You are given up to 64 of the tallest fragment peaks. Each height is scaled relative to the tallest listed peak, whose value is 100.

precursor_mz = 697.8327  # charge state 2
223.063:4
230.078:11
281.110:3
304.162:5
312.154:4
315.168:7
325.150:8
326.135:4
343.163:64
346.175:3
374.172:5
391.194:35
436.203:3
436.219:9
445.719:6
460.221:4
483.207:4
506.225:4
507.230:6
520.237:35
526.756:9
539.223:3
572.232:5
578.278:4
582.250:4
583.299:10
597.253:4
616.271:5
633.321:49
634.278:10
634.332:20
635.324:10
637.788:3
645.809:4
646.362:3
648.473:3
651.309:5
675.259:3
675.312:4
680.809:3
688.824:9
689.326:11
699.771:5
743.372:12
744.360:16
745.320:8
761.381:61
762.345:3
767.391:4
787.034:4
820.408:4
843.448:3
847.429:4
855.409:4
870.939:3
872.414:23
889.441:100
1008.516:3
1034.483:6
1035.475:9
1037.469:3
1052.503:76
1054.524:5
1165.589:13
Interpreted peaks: y7 = 889.441; y8 = 1052.503; b3 = 343.163; y6 = 761.381; y5 = 633.321; y4 = 520.237; y3 = 391.194; y7-NH3 = 872.414; y6-NH3 = 744.360; y9 = 1165.589; y6-H2O = 743.372; b2 = 230.078; prec-NH3^2+ = 689.326; y9^2+ = 583.299; y8-NH3 = 1035.475; prec-H2O^2+ = 688.824; y8^2+ = 526.756; y7-H2O^2+ = 436.219; b3-H2O = 325.150; b6-NH3 = 745.320; a3 = 315.168; y3-NH3 = 374.172; b5-H2O = 616.271; y2 = 304.162; b3-NH3 = 326.135; b4 = 506.225; b6 = 762.345
Proposed peptide: NDIYQQLESER
Probability: 50%
Alternatives: NDLYQQLESER (50%)
I/L variants: identical fragment masses.
Precursor neutral mass: 1393.651 Da

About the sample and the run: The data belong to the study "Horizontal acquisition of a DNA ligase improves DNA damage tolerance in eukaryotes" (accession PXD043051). The sample was taken from Adineta vaga. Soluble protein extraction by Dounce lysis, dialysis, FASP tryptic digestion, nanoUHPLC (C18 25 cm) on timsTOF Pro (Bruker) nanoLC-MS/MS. Experimental condition: material: whole animal soluble protein extract. The protein sample was treated with trypsin for digestion. Instrument = timsTOF Pro.